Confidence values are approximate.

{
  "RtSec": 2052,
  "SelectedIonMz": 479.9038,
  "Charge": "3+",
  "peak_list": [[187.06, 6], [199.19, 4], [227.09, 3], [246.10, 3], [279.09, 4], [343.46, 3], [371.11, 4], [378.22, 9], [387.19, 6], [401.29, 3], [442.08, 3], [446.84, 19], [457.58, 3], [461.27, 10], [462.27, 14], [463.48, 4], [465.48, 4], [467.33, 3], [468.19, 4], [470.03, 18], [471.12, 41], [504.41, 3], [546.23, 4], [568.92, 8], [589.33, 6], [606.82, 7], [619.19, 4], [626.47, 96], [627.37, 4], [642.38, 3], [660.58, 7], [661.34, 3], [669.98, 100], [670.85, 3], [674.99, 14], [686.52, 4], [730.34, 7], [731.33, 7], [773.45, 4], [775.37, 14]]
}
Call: VSDEDLHGALPER (99%)
Molecular formula: C60H96N18O23
Precursor error: -0.0 ppm
Matched intensity: 52%
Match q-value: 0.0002
Source protein: HTH-type transcriptional regulator XacR (xacR, D4GP42)
Position in protein: 225-237
Precursor neutral mass: 1436.690 Da
Interpreted peaks: 187.06 is b2 | 401.29 is y3 | 446.84 is y8^2+ | 504.41 is y9^2+ | 546.23 is b5 | 568.92 is y10^2+ | 626.47 is y11^2+ | 642.38 is y6 | 669.98 is y12^2+

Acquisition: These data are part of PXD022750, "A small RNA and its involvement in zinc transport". This one is from Haloferax volcanii. Protein cleavage by trypsin. Precursors were fragmented using CID; instrument: LTQ Orbitrap Velos. Low-resolution MS/MS; allow 0.5 m/z on fragment masses.